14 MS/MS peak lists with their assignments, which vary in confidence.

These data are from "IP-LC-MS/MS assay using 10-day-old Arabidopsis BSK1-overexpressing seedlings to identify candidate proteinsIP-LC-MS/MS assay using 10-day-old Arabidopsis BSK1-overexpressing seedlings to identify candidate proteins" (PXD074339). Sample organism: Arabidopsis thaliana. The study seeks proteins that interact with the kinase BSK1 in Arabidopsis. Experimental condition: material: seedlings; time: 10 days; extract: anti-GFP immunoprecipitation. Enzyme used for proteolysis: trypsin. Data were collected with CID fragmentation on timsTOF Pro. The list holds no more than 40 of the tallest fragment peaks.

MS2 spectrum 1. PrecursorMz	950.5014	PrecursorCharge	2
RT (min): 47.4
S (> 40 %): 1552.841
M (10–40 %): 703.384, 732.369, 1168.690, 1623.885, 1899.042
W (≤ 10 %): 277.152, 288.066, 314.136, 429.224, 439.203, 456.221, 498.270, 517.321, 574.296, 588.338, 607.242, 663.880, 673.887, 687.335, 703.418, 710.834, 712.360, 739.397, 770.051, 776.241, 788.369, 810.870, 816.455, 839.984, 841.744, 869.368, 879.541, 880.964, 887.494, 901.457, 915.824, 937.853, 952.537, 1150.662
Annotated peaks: 588.34 = y5+, 703.38 = y6+ +N[Deamidated], 816.46 = y7+ +L, 887.49 = y8+ +A, 1168.69 = y11+ +PAL, 663.88 = y13++ +SA, 1552.84 = y15+ +PE, 1623.89 = y16+ +A, 277.15 = b2+ +LY, 574.30 = b5+ +APE, 732.37 = b7+ +SA, 1150.66 = y11-H2O+, 314.14 = internal PES
Assignment: LYAPESAPALALN[Deamidated]AQIEK, 0.85 or something unlisted, 0.15
Molecular formula: C86H138N20O28 | Bonds covered: 8 of 17

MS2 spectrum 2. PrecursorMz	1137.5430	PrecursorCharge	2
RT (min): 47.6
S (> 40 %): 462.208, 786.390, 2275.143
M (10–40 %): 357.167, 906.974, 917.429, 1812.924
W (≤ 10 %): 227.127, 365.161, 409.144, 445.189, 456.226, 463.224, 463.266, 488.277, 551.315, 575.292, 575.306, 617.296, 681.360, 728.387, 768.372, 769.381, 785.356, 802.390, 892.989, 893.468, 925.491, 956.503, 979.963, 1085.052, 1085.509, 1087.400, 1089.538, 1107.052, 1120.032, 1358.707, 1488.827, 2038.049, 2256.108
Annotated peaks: 462.21 = y4+, 575.29 = y5+ +I, 786.39 = y7+ +PN, 917.43 = y8+ +M, 617.30 = b6+, 802.39 = b8+ +NA, 1812.92 = b17+, 906.97 = b17++, 2038.05 = b19+ +PQ, 1085.05 = b20++ +M, 445.19 = y4-NH3+, 768.37 = y7-H2O+, 785.36 = b8-NH3+, 769.38 = y7-H2O+ iso1
Assignment: IAATMENAQKGEIMPNIPQMS, 0.90
Molecular formula: C95H160N26O32S3 | Bonds covered: 8 of 20

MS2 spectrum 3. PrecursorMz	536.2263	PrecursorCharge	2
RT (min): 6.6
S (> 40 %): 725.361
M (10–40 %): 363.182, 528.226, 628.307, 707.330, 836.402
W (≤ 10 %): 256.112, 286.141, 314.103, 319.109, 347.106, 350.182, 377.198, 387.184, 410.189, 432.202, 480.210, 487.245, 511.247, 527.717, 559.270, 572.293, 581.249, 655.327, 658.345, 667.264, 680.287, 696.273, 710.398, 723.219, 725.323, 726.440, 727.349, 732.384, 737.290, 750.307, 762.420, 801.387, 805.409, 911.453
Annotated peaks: 377.20 = y3+ +MAR, 286.14 = y4++ +H[Carbamidomethyl], 628.31 = y5+ +G, 725.36 = y6+ +P, 363.18 = y6++, 347.11 = b3+ +C[Carbamidomethyl]GE, 836.40 = y7-H2O+, 319.11 = a3+, 527.72 = prec-NH3++, 480.21 = internal PGH[Carbamidomethyl]M
Assignment: C[Carbamidomethyl]GEPGH[Carbamidomethyl]MAR, 0.65 or something unlisted, 0.35

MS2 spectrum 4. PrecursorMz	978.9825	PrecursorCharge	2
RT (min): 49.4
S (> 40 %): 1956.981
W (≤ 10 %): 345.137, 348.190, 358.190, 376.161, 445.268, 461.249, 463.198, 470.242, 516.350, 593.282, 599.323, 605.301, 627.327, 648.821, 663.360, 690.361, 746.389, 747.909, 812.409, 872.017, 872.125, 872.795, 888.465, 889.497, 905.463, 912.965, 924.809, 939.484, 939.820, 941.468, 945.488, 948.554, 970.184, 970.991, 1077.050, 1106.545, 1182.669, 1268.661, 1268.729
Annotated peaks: 461.25 = y4+, 746.39 = y7+ +GID, 648.82 = y11++, 812.41 = y14++ +EVV, 905.46 = y15++ +W, 463.20 = b3+ +FWE, 888.47 = b7+
Assignment: FWEVVNLEH[Carbamidomethyl]GIDQTGR, 0.25 or FWEVVNLE[Carbamidomethyl]HGIDQTGR, 0.10 or something unlisted, 0.65
These differ only in where the modification sits.

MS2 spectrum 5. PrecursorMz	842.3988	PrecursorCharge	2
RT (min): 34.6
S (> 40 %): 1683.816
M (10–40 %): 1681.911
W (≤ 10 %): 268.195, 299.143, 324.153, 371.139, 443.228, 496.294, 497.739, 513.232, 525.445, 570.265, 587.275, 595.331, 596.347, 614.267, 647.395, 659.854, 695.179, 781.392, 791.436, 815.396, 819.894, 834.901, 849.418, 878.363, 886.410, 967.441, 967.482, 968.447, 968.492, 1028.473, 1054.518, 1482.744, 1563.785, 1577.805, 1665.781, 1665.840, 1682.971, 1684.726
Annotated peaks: 595.33 = y5+, 781.39 = y7+ +GE, 967.48 = y8+ +W, 371.14 = b3-NH3+, 968.49 = y8+ iso1
Assignment: NSWGK[Carbamidomethyl]SWGESGYLR, 0.25 or [Carbamidomethyl]-NSWGKSWGESGYLR, 0.10 or something unlisted, 0.65
These differ only in where the modification sits.

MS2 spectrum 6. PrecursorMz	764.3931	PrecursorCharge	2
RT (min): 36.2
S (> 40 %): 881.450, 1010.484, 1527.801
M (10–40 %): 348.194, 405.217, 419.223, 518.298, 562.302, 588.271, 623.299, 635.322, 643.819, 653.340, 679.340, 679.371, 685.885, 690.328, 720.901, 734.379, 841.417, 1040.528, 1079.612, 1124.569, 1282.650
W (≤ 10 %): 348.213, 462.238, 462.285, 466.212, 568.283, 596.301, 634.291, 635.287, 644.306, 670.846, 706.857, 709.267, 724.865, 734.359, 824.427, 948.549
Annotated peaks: 734.36 = y6+, 643.82 = y10++, 679.34 = y11++ +A, 405.22 = b4+, 518.30 = b5+ +L, 881.45 = b8+ +EFS, 1010.48 = b9+ +E, 348.19 = internal IAY
Assignment: GIAYLEFSEGK[Carbamidomethyl]EK, 0.45 or GIAYLEFSEGKE[Carbamidomethyl]K, 0.15 or GIAYLEFSE[Carbamidomethyl]GKEK, 0.10 or something unlisted, 0.30
These differ only in where the modification sits.

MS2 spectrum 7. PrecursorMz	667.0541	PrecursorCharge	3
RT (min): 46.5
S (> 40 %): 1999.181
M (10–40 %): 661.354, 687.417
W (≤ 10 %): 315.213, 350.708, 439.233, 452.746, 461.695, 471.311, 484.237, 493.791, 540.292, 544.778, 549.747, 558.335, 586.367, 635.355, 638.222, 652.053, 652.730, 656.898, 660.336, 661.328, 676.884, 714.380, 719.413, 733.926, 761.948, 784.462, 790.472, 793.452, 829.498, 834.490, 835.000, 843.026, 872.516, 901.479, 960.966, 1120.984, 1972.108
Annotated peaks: 586.37 = y6+, 687.42 = y7+ +T, 872.52 = y8+ +K[Carbamidomethyl], 660.34 = b5+, 901.48 = b7+ +IQ, 656.90 = b10++ +IIK[Carbamidomethyl], 793.45 = b13++ +TAT, 733.93 = b12-H2O++, 784.46 = b13-H2O++, 834.49 = b14-NH3++, 1999.18 = prec+
Assignment: VRFPC[Carbamidomethyl]IQIIK[Carbamidomethyl]TATVPAK, 0.40 or something unlisted, 0.60

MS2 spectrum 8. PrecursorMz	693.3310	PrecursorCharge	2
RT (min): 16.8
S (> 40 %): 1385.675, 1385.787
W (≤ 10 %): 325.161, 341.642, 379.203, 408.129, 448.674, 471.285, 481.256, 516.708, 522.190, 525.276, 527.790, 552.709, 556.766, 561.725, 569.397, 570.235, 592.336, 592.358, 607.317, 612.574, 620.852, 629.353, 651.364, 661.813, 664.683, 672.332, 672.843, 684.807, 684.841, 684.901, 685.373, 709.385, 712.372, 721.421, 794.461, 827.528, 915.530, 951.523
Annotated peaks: 651.36 = y7+, 951.52 = y10+ +SRG, 607.32 = y12++ +FD, 522.19 = b4+, 684.81 = prec-NH3++
Assignment: [Carbamidomethyl]-DFDSRGPPPGAGR, 0.20 or D[Carbamidomethyl]FDSRGPPPGAGR, 0.15 or something unlisted, 0.65
These differ only in where the modification sits.

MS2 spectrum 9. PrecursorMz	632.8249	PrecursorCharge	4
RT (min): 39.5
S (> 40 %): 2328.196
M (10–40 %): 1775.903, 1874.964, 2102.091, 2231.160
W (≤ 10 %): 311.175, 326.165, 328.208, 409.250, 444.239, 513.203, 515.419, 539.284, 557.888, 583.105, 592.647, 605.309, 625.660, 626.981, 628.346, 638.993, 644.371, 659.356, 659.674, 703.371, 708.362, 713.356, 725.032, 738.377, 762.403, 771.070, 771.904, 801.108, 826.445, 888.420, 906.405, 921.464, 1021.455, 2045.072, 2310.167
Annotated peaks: 1775.90 = y15+, 1874.96 = y16+ +V, 625.66 = y16+++, 2045.07 = y18+ +AV, 2102.09 = y19+ +G, 2328.20 = y21+ +PE, 628.35 = y11-H2O++, 2310.17 = y21-H2O+
Assignment: SIPEGAVVC[Carbamidomethyl]NVEH[Carbamidomethyl]HVGDRGVLAR, 0.15 or SIPEGAVVC[Carbamidomethyl]NVEHH[Carbamidomethyl]VGDRGVLAR, 0.15 or SIPEGAVVC[Carbamidomethyl]NVE[Carbamidomethyl]HHVGDRGVLAR, 0.05 or something unlisted, 0.65
These differ only in where the modification sits.

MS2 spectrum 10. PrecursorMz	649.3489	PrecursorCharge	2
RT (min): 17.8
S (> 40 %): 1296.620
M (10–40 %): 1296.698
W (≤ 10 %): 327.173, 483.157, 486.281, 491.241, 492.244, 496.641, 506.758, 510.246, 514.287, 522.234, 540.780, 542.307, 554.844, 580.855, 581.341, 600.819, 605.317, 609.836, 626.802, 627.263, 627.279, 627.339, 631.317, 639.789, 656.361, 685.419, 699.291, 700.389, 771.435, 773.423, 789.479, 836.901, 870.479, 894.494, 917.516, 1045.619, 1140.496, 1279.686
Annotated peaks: 917.52 = y8+, 1045.62 = y9+ +K, 771.44 = y7-NH3+
Assignment: HDKETGITQLR, 0.50 or something unlisted, 0.50

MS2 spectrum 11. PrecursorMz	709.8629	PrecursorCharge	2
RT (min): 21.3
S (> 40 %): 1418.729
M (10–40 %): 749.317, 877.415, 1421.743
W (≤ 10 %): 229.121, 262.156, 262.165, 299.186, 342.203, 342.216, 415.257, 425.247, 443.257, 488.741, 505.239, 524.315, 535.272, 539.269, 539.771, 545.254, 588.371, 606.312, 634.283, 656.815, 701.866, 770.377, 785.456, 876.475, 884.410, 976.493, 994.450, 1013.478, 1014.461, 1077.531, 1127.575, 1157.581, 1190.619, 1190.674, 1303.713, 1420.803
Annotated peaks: 262.16 = y2+ +SR, 505.24 = y4+ +QN[Deamidated], 634.28 = y5+ +E, 749.32 = y6+ +D, 877.42 = y7+ +K, 976.49 = y8+ +V, 488.74 = y8++, 1077.53 = y9+ +T, 539.27 = y9++, 1190.62 = y10+ +I, 1303.71 = y11+ +I, 229.12 = b2+ +DI, 342.20 = b3+ +I, 443.26 = b4+ +T, 785.46 = b7+ +VKD, 1157.58 = b10+ +EQN[Deamidated], 425.25 = b4-H2O+, 524.32 = b5-H2O+, 415.26 = a4+, 1418.73 = prec+
Assignment: DIITVKDEQN[Deamidated]SR, 0.90 or DIITVKDEQ[Deamidated]NSR, 0.10
These differ only in where the modification sits.
Molecular formula: C58H99N17O24 | Bonds covered: 9 of 11

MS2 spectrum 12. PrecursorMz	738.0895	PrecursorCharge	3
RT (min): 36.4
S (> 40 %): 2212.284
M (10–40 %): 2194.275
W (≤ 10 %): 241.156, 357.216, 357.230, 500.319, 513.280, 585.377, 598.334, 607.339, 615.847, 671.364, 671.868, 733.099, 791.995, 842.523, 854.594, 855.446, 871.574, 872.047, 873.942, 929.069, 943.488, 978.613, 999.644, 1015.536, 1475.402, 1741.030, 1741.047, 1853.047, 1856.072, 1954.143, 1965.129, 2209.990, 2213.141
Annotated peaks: 871.57 = y8+, 999.64 = y9+ +Q, 500.32 = y9++, 585.38 = y11++ +GI, 792.00 = y15++, 842.52 = y16++ +T, 1741.03 = y17+ +G, 1856.07 = y18+ +N[Deamidated], 357.22 = b3+ +EKV, 607.34 = b12++, 671.36 = b13++ +Q, 1965.13 = b19+, 513.28 = b10-H2O++, 598.33 = b12-H2O++, 2212.28 = prec+, 671.87 = b13++ iso1
Assignment: EKVN[Deamidated]GTTVNVGIQPSKVVITK, 0.90
Molecular formula: C97H170N26O32 | Bonds covered: 8 of 20

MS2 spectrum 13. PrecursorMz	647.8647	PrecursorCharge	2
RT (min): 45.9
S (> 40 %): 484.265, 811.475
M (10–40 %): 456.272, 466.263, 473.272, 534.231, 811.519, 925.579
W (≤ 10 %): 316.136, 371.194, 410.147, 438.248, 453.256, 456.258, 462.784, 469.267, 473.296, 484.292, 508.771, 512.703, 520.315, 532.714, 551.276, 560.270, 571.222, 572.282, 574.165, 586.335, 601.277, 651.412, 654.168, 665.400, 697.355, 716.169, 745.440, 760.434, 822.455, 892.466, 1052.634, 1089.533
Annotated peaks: 473.27 = y5+, 811.48 = y8+ +PQL, 462.78 = y9++ +I, 1052.63 = y10+ +K, 484.27 = b4+, 822.46 = b7+ +PQL
Assignment: C[Pyro-carbamidomethyl]VKIPQLPASAK, 0.40 or something unlisted, 0.60

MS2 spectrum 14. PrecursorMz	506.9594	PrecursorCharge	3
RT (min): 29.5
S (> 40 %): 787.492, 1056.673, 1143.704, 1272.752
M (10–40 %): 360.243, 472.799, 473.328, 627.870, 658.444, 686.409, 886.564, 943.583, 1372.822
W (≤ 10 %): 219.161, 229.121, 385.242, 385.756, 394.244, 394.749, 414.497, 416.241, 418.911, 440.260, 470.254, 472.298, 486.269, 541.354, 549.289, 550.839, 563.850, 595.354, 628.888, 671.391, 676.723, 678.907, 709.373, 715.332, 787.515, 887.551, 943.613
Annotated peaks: 360.24 = y3+ +GKR, 473.33 = y4+ +I, 658.44 = y5+ +K[Carbamidomethyl], 787.49 = y6+ +E, 394.24 = y6++, 886.56 = y7+ +V, 943.58 = y8+ +G, 472.30 = y8++, 1056.67 = y9+ +L, 1143.70 = y10+ +S, 1272.75 = y11+ +E, 686.41 = y12++ +V, 385.24 = y6-H2O++, 563.85 = y10-NH3++, 627.87 = y11-H2O++, 229.12 = internal VE
Assignment: FVESLGVEK[Carbamidomethyl]IGKR, 0.75 or something unlisted, 0.25